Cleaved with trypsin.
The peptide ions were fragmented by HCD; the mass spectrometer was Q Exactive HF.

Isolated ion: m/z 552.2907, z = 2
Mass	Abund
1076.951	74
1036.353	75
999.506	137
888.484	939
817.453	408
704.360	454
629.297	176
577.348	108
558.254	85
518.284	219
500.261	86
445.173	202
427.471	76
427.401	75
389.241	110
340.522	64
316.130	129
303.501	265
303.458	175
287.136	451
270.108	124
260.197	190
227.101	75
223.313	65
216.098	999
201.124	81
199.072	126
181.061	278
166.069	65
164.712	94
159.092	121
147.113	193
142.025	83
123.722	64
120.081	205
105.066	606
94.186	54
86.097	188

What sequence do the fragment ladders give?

The precursor is at m/z 552.2907, its charge is 2+, and its neutral mass is 1102.567 Da.

y series, C-terminal end first, starting from the mass of water plus a proton (19.018):
y1 147.113: +128.095 = K
y2 260.197: +113.084 = L/I
y3 389.241: +129.044 = E
y4 518.284: +129.043 = E
y5 704.360: +186.076 = W
y6 817.453: +113.093 = L/I
y7 888.484: +71.031 = A
From the last y ion up to MH+: 215.09 = a gap that may be N + T, or Q + S (this step gives no order)

b ions, from the N-terminus, starting at a proton (1.007):
b2 216.098: +215.091 = a gap that may be N + T, or Q + S (this step gives no order)
b3 287.136: +71.038 = A

Partial sequence: {215.091}ALWEELK. Any L could be I.

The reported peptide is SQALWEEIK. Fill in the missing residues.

SQ weighs 215.091, for the gap of 215.091.
Its calculated mass is 1102.566 Da, and the precursor gives 1102.567.

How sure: almost certain
Marked peaks: b2 216.098, y7 888.484, y5 704.360, b3 287.136, y6 817.453, y4 518.284, internal WEE 445.173, y1 147.113, y2 260.197, imm L/I 86.097, y8-NH3 999.506, internal WE 316.130, b2-NH3 199.072, b3-NH3 270.108, imm W 159.092, y3 389.241, y8-NH3^2 500.261, internal LWEE 558.254